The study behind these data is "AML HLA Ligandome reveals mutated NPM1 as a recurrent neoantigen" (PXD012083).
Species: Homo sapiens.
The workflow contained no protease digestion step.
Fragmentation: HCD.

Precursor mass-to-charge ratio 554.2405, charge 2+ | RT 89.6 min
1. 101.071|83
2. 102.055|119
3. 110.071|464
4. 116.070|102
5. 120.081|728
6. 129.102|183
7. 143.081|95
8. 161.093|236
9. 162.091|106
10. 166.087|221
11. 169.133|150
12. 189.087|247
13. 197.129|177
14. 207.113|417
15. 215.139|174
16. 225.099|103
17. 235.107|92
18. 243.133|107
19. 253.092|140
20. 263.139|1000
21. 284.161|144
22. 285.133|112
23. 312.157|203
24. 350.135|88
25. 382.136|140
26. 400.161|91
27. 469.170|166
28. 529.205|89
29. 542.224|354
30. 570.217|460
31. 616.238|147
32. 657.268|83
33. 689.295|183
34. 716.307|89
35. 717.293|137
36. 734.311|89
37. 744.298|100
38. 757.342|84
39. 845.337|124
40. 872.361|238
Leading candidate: TSEDHFQPF, 99%
Mods: none | Molecular formula: C50H66N12O17 | Mass error: -0.4 ppm | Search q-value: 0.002 | Protein: Prothrombin (F2, P00735) | Location: 318-326 | Protein's organism: Bos taurus | Order taken from the database: T1-S2, E3-H5
Peak assignments:
mz,ion
101.071,immonium Q
102.055,immonium E
110.071,immonium H
120.081,immonium F
161.093,a2
166.087,y1
189.087,b2
225.099,internal DH-CO
253.092,internal DH
263.139,y2
285.133,internal HF
382.136,internal EDH
400.161,internal DHF
469.170,internal SEDH
529.205,internal EDHF
542.224,a5
570.217,b5
689.295,a6
717.293,b6
845.337,b7